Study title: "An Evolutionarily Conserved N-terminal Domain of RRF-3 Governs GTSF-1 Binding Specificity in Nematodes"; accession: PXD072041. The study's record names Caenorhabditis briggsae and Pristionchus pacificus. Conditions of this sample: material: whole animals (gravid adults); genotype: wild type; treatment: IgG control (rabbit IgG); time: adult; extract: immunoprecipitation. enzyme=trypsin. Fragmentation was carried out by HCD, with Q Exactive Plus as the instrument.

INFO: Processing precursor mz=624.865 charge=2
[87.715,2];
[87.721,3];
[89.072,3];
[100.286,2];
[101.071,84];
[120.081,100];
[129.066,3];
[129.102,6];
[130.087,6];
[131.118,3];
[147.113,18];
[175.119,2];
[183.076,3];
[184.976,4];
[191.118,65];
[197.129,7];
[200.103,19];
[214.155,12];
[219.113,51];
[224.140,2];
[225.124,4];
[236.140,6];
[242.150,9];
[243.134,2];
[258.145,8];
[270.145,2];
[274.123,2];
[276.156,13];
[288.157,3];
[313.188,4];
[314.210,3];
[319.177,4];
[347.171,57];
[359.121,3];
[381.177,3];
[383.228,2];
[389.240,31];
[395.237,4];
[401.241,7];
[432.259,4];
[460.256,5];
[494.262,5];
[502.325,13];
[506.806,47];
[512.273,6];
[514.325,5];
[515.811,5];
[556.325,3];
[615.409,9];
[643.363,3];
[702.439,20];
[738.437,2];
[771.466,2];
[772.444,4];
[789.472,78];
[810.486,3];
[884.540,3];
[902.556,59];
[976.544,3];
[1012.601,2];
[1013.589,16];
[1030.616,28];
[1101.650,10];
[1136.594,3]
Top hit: FAQLSSLILEK
Conf.: high, 99%
Calculated mass: 1247.7125 Da
Intensity explained: 91%
Cleavages seen: 10 of 10
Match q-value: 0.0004
Source protein: Vab-10 (WBGene00097822, A0A2A6BT21)
Protein's organism: Pristionchus pacificus
Peak identities: 101.071 = immonium Q | 120.081 = immonium F | 129.102 = y1-H2O | 130.087 = y1-NH3 | 147.113 = y1 | 191.118 = a2 | 200.103 = int. AQ | 214.155 = int. QL-CO | 219.113 = b2 | 225.124 = int. LE-H2O | 242.150 = int. QL | 243.134 = int. LE | 258.145 = y2-H2O | 270.145 = int. LSS-H2O | 276.156 = y2 | 288.157 = int. LSS | 313.188 = int. AQL | 314.210 = int. SLI | 319.177 = a3 | 347.171 = b3 | 389.240 = y3 | 395.237 = y7(2+) | 401.241 = int. LSSL | 432.259 = a4 | 460.256 = b4 | 502.325 = y4 | 506.806 = y9-H2O(2+) | 515.811 = y9(2+) | 615.409 = y5 | 702.439 = y6 | 771.466 = y7-H2O | 772.444 = y7-NH3 | 789.472 = y7 | 884.540 = y8-H2O | 902.556 = y8 | 1012.601 = y9-H2O | 1013.589 = y9-NH3 | 1030.616 = y9 | 1101.650 = y10